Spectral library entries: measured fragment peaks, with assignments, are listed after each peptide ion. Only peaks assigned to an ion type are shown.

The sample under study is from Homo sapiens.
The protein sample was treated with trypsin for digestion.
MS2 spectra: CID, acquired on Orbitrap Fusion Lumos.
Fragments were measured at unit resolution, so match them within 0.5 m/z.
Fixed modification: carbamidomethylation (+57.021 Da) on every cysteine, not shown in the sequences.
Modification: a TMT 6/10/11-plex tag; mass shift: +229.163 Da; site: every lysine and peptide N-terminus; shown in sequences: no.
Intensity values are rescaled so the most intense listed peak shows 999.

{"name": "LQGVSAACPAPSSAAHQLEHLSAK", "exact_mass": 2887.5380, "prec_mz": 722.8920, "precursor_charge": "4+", "masses": [376.33,429.02,534.44,569.32,625.40,627.54,678.72,696.55,714.44,748.40,785.68,786.54,853.01,856.62,857.59,888.78,937.36,1016.71], "heights": [113,185,87,323,427,87,217,82,191,68,149,72,347,199,106,93,999,227], "ann": ["y1","b7^2+","y3","y14^3+","y16^3+","b4","y17^3+","b5-18","b5","b20^3+","b6","b6 isotope","y14^2+","b7","b7 isotope","y15^2+","y16^2+","b8"]}
Assignment confidence: 0.99

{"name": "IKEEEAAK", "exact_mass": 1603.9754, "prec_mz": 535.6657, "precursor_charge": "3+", "masses": [315.36,350.81,376.32,415.40,447.34,479.86,501.35,518.40,529.76,544.39,579.82,615.41,631.86,647.53,776.55], "heights": [384,153,388,729,569,999,210,540,558,470,518,351,567,411,307], "ann": ["a1 or y4-18^2+","b2^2+","y1","b3^2+","y2","b4^2+","y3-17","y3","precursor-18^3+","b5^2+","b6^2+","b7^2+","y7^2+","y4","y5"]}
Assignment confidence: 0.99

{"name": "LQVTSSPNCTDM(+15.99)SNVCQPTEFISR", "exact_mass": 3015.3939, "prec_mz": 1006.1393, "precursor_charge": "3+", "masses": [522.32,523.34,570.38,671.52,758.49,759.59,845.61,846.55,849.56,940.79,977.65,978.62,1056.66,1084.87,1086.80,1137.63,1138.61,1216.72,1217.65,1236.66,1317.67,1318.87,1378.51,1879.95], "heights": [107,37,97,71,94,45,213,71,474,999,171,86,53,102,87,267,213,51,44,54,49,40,135,38], "ann": ["y4","y4 isotope","b3","b4","b5","b5 isotope","b6","b6 isotope","y7","b15^2+","y8","y8 isotope","b8","b17^2+","y18^2+","y9","y9 isotope","b9","b9 isotope","y10","b10","b10 isotope","b22^2+","b15"]}
Assignment confidence: 0.99

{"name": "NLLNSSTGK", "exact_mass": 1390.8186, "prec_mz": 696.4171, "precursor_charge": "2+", "masses": [344.26,376.31,429.36,433.36,457.37,534.38,570.47,621.39,684.54,687.80,708.48,771.55,772.49,805.54,822.54,858.61,935.65,959.58,1016.58,1048.69], "heights": [297,162,168,148,411,177,475,203,295,999,273,147,85,74,634,101,509,87,96,261], "ann": ["b1","y1","a2","y2","b2","y3","b3","y4","b4","precursor-18^2+","y5","b5","b5 isotope","y6-17","y6","b6","y7","b7","b8","y8"]}
Assignment confidence: 0.99

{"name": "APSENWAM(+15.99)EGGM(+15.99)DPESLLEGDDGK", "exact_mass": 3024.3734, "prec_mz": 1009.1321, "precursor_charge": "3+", "masses": [433.24,548.36,663.38,720.51,721.48,849.46,850.48,883.22,914.53,962.59,963.61,985.58,1023.80,1132.60,1162.69,1261.69,1388.82,1389.76,1522.68,1637.71], "heights": [190,183,198,999,532,598,316,220,317,729,447,370,261,270,197,256,167,165,173,194], "ann": ["y2","y3","y4","y5","y5 isotope","y6","y6 isotope","y15^2+","b6","y7","y7 isotope","b7","b17-18^2+","b8","y9","b9","y11","y11 isotope","b12","b13"]}
Assignment confidence: 0.99